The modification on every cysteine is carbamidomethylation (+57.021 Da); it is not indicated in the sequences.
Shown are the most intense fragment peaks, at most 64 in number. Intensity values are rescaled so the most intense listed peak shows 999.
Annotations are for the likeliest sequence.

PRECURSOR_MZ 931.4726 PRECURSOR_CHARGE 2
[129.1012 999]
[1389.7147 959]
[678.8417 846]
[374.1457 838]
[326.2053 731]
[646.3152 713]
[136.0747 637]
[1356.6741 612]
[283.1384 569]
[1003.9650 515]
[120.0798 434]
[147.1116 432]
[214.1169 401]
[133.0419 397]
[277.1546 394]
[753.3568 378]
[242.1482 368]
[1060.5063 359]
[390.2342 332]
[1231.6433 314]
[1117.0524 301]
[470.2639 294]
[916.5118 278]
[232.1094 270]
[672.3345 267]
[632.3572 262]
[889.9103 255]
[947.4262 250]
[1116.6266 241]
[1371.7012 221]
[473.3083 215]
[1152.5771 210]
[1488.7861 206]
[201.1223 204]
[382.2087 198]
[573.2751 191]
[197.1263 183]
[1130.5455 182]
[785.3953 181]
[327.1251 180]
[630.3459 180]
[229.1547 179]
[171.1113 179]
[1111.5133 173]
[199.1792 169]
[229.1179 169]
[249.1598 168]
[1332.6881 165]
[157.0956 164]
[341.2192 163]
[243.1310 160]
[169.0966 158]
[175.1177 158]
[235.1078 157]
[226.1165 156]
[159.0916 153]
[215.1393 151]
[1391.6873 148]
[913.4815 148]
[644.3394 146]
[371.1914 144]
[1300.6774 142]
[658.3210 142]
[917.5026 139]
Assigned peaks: 147.1116: y1+ | 390.2342: y4+ | 632.3572: y6+ | 916.5118: y9+ | 1116.6266: y11+ | 1231.6433: y12+ | 1332.6881: y13+ | 1389.7147: y14+ | 1488.7861: y15+ | 214.1169: b2+ | 374.1457: b3+ | 129.1012: y1-H2O+ | 201.1223: y2-NH3+ | 1371.7012: y14-H2O+ | 133.0419: immonium C(cam)
Interpretation: VNCVGTDSINAVLETAAK (prob. 0.99)
PTMs: only the fixed ones
Formula: C77H132N22O29S
Calculated monoisotopic mass: 1860.9251 Da
Error: +3.0 ppm
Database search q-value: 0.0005
Cleavage: one end was not made by the enzyme

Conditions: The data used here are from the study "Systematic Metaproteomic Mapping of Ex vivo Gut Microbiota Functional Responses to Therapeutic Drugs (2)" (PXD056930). Sample details: organism: human gut metagenome; material: feces (ex vivo cultured gut microbiota). The digesting enzyme was trypsin. Acquisition details: instrument Orbitrap Exploris 480, fragmentation HCD.